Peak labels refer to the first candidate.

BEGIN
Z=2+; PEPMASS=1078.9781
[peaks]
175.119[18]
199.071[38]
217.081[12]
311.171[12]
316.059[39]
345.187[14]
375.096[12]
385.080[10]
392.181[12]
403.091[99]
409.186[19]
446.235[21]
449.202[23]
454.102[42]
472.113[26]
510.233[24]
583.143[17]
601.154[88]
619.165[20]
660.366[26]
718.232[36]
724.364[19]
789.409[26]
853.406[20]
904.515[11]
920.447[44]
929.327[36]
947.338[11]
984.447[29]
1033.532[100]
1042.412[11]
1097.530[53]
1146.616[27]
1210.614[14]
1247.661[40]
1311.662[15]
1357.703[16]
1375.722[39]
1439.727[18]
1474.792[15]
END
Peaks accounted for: 175.12 -> y1+ +R, 409.19 -> y3+ +SM[+15.9949], 510.23 -> y4+ +T, 724.36 -> y6+ +TL, 853.41 -> y7+ +E, 984.45 -> y8+ +M, 1097.53 -> y9+ +L, 1210.61 -> y10+ +I, 1311.66 -> y11+ +T, 1439.73 -> y12+ +Q, 316.06 -> b3+ +C[+39.9949]GD, 403.09 -> b4+ +S, 619.17 -> b6+ +SE, 718.23 -> b7+ +V, 947.34 -> b9+ +QT, 345.19 -> y3-CH4SO+, 446.24 -> y4-CH4SO+, 660.37 -> y6-CH4SO+, 789.41 -> y7-CH4SO+, 920.45 -> y8-CH4SO+, 1033.53 -> y9-CH4SO+, 1146.62 -> y10-CH4SO+, 1247.66 -> y11-CH4SO+, 1375.72 -> y12-CH4SO+, 1474.79 -> y13-CH4SO+, 385.08 -> b4-H2O+, 472.11 -> b5-H2O+, 601.15 -> b6-H2O+, 929.33 -> b9-H2O+, 1042.41 -> b10-H2O+, 375.10 -> a4+, 199.07 -> internal-SE-H2O, 217.08 -> internal-SE, 449.20 -> internal-LTSM[+15.9949]
Peptide call: C[+39.9949]GDSSEVQTILMETLTSM[+15.9949]R
How sure: fair
Other contenders: none found
Observed mass: 2155.942 Da

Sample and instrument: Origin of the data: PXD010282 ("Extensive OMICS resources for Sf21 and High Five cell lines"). The study's record names Spodoptera frugiperda and Trichoplusia ni. Conditions of this sample: strain: Sf21; material: cells; extract: tryptic peptides, high pH reversed-phase prefractionated; method: MaxQuant Andromeda peak list, HCD FTMS. Protein cleavage by trypsin. Fragments with a clear isotope pattern were recalculated as singly charged ions.